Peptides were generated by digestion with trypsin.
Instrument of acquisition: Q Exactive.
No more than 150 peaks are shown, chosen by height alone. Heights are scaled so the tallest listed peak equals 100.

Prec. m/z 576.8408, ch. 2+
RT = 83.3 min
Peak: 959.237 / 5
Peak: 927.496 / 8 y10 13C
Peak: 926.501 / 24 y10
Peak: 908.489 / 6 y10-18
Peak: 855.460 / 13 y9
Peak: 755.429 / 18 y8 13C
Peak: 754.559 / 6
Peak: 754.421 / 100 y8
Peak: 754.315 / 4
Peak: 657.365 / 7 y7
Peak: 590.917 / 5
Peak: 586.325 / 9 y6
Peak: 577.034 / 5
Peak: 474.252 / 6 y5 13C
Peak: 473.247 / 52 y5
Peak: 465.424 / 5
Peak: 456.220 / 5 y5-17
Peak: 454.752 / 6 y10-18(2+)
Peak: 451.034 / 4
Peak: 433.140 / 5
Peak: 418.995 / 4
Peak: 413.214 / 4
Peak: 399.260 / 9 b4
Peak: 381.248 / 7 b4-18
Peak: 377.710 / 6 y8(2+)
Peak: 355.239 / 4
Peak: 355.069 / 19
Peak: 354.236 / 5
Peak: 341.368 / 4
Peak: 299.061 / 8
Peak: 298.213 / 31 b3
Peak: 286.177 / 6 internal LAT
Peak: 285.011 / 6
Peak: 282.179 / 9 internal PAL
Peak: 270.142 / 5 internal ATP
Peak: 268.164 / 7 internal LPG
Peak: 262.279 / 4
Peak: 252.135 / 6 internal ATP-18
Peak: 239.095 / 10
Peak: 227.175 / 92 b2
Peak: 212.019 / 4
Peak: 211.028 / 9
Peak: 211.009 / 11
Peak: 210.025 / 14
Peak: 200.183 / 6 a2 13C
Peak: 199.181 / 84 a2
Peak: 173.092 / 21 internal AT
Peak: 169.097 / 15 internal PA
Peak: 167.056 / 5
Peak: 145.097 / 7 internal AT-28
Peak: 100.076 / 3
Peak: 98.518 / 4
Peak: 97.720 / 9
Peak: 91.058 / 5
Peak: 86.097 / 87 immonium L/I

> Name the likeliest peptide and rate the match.
LLATPALPGSGR - very strong, 99%